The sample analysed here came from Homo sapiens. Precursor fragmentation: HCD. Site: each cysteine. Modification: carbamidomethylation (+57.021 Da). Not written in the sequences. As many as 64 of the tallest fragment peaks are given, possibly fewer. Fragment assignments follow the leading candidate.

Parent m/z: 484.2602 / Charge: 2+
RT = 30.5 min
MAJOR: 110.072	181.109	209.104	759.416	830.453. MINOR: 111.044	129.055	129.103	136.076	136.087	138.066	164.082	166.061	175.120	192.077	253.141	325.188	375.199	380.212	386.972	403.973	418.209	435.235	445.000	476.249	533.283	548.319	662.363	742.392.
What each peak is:
175.120: y1
435.235: y3
548.319: y4
662.363: y5
759.416: y6
380.212: y6^2
830.453: y7
209.104: b2
533.283: b5
418.209: y3-17
742.392: y6-17
181.109: a2
325.188: PNL internal
110.072: immonium H
136.076: immonium Y
Possible sequences:
1. HAPNLPYR [99%]
Mods: none | Mass error: +2.4 ppm | Precursor neutral mass: 966.506 Da | Order not fixed by the main ion series: P6-Y7